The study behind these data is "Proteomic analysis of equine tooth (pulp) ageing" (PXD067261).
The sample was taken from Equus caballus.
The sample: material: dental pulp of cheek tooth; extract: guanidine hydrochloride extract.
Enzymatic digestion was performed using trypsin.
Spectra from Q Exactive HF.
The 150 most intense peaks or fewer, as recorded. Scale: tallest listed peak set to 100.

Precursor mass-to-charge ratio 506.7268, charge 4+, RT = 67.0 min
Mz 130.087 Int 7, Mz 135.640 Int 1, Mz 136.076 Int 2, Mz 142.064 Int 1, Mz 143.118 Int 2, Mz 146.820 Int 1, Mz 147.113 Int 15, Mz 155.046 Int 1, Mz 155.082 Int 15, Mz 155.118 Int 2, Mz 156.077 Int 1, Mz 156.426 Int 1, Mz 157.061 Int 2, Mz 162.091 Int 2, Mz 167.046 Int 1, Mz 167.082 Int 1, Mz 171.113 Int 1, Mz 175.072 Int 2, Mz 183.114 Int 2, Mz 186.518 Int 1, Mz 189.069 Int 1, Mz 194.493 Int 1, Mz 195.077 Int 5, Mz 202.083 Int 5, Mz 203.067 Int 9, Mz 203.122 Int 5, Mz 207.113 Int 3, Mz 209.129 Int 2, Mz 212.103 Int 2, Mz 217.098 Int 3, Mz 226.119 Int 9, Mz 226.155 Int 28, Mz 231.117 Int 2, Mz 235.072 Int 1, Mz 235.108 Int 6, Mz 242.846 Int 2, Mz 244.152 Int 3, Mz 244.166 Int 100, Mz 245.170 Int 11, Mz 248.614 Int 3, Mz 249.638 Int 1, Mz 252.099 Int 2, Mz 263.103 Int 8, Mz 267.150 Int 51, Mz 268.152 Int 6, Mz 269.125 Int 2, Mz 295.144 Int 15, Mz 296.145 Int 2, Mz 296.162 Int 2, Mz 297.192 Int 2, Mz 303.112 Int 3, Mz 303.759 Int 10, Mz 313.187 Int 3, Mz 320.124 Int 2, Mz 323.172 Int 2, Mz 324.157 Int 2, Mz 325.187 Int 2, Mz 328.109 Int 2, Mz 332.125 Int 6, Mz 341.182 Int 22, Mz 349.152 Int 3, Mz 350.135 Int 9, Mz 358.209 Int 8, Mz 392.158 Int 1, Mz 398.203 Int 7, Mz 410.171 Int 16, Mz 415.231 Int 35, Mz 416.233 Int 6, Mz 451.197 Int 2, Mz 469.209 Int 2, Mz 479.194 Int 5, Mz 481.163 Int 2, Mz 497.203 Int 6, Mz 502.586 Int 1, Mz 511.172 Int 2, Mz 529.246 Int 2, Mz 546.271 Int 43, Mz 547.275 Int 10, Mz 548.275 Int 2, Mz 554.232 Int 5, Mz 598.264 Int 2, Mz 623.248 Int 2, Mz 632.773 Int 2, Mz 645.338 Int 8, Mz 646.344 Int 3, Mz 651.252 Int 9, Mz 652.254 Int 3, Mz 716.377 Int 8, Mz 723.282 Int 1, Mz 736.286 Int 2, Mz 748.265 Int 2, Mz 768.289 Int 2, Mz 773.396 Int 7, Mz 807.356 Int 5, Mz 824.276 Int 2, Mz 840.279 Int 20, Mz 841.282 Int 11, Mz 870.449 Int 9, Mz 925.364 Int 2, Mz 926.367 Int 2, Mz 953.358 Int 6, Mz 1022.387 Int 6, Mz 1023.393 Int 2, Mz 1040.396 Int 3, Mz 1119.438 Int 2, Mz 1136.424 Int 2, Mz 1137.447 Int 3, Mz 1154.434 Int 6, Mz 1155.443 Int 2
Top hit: FFDSFGDLSNPGAVMGNPK and an aluminium ion in place of three protons (+23.958 Da), position not fixed by the fragments (90%)
Source protein: Hemoglobin subunit beta (HBB, P02062); Protein positions: 41-59; Observed mass: 2022.878 Da
Fragment assignments:
130.087 y1-NH3
143.118 int. AV-CO
147.113 y1
155.082 int. PG
171.113 int. AV
175.072 int. DS-CO
189.069 int. MG
202.083 int. SN
203.067 int. DS
203.122 int. VM-CO
207.113 int. SF-CO
212.103 int. NP
217.098 int. SF-H2O
226.119 int. PGA
226.155 y2-H2O
231.117 int. VM
235.108 int. SF
244.166 y2
245.170 y2 M+1
263.103 int. FD
267.150 a2
268.152 a2 M+1
269.125 int. NPG
295.144 b2
296.145 b2 M+1
303.112 int. MGN
323.172 y6 2+
325.187 int. PGAV
332.125 int. FDS-H2O
341.182 y3-NH3
350.135 int. FDS
358.209 y3
392.158 b3-H2O
398.203 y4-NH3
410.171 b3
415.231 y4
416.233 y4 M+1
469.209 a4
479.194 b4-H2O
497.203 b4
529.246 y5-NH3
546.271 y5
547.275 y5 M+1
548.275 y5 M+2
645.338 y6
646.344 y6 M+1
716.377 y7
773.396 y8
840.279 b7
841.282 b7 M+1
870.449 y9
925.364 a8
926.367 a8 M+1
953.358 b8
1022.387 b9-H2O
1023.393 b9-H2O M+1
1040.396 b9
1136.424 b10-H2O
1154.434 b10
1155.443 b10 M+1